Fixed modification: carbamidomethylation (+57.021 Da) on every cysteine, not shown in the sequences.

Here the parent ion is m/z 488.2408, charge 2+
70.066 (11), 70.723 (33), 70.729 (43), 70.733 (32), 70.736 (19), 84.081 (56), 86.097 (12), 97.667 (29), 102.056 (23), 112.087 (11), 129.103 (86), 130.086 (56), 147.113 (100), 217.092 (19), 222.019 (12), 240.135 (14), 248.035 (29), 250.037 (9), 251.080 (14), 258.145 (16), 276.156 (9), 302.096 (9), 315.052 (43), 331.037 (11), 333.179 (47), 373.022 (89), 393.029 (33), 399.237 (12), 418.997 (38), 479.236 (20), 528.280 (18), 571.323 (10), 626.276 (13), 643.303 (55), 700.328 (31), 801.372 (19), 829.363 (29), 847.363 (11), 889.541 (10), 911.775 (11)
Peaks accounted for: 147.11: y1 +K; 276.16: y2 +E; 333.18: y3 +G; 399.24: b3 +RLE; 528.28: b4 +E; 643.30: b5 +N[+0.9840]; 700.33: b6 +G; 829.36: b7 +E; 129.10: y1-H2O; 130.09: y1-NH3; 258.15: y2-H2O; 801.37: y7-H2O; 626.28: b5-NH3; 479.24: prec-H2O++; 302.10: internal EN[+0.9840]G; 84.08: imm. K-NH3; 86.10: imm. L/I; 102.06: imm. E; 112.09: imm. R-NH3
Peptide: RLEEN[+0.9840]GEK
Chance of being right: 0.99
Could also be: none
Mods: deamidation on N5; Molecular formula: C39H66N12O17; Error: +0.2 ppm; Share of listed intensity explained: 54%; Backbone bonds with an ion: 5 of 7; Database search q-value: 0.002

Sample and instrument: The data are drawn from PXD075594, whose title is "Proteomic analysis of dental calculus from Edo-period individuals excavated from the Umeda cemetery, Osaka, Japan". Sample details: organism: Homo sapiens; material: dental calculus (archaeological). Digest: trypsin. Fragmentation by HCD; spectra measured on Q Exactive Plus.